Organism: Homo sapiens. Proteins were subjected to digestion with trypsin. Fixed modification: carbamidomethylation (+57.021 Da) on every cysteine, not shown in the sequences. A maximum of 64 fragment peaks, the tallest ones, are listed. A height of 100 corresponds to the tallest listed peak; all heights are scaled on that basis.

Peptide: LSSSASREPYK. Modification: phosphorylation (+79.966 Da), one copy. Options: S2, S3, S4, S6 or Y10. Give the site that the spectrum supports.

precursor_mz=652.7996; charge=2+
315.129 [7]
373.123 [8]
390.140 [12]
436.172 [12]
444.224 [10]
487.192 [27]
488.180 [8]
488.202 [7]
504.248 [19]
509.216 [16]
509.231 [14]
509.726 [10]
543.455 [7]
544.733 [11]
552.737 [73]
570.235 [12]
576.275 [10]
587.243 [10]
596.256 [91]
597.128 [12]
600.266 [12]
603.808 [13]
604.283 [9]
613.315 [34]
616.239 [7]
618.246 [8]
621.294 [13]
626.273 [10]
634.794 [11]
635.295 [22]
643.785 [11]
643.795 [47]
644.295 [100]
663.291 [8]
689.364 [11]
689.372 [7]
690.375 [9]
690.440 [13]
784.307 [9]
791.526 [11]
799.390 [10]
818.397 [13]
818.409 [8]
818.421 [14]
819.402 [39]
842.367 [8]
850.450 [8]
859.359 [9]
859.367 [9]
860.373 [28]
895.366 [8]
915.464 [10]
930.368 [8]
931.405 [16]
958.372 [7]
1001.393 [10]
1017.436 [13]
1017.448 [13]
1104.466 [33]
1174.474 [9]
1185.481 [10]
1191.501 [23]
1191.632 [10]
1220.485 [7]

The modified residue is Y10: LSSSASREPY(ph)K. The observation of y2 at 390.140, y3 at 487.192 and b8 at 818.397 is consistent with Y10 and inconsistent with S6. The evidence from y2 at 390.140, y3 at 487.192 and b8 at 818.397 fits Y10 and not S4. For y3 at 487.192, y8++ at 509.231 and y8 at 1017.436, Y10 gives a match and placement on S3 gives none.

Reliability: very high, 99%
What each peak is:
390.140: y2
487.192: y3
616.239: y4
859.367: y6
1017.436: y8
509.231: y8++
1104.466: y9
552.737: y9++
1191.501: y10
596.256: y10++
689.364: b7
818.397: b8
915.464: b9
1174.474: y10-NH3
587.243: y10-H2O++
603.808: prec-H3PO4++
643.795: prec-H2O++